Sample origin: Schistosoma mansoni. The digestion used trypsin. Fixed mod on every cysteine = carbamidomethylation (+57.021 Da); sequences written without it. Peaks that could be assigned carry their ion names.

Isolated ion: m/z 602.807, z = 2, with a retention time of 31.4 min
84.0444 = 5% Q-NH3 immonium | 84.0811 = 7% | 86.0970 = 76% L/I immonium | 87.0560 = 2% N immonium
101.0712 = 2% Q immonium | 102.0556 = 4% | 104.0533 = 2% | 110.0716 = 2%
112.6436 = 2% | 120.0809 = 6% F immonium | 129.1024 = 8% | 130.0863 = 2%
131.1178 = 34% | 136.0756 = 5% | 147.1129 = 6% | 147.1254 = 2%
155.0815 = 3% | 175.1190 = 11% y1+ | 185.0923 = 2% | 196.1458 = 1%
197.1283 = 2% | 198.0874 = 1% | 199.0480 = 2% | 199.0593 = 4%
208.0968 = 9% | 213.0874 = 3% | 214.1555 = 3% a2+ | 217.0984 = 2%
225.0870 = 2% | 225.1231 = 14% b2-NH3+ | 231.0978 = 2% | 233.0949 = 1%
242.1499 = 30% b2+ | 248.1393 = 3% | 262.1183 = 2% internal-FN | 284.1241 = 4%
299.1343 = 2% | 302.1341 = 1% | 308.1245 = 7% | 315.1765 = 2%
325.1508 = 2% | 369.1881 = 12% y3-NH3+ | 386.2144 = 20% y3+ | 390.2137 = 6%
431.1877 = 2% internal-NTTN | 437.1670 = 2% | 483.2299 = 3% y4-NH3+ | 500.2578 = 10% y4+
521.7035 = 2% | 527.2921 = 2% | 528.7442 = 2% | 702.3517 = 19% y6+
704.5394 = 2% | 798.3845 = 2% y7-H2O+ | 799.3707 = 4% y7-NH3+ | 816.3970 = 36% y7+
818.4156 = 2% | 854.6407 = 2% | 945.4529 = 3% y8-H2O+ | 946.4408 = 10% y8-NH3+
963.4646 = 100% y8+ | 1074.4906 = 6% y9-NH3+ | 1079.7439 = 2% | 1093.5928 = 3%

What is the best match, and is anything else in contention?
LQFNTTNPNR
Est. probability: 0.99

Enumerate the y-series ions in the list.
y1, y3, y4, y6, y7 and y8.

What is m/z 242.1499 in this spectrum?
m/z 242.1499 is assigned as b2+, that is, the first 2 residues (LQ), charge 1+.

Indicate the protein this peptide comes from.
Putative clasp2 protein (A0A5K4EUM0), residues 411 to 420 (not unique: other genes encoding it, 4).

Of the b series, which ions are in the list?
b2.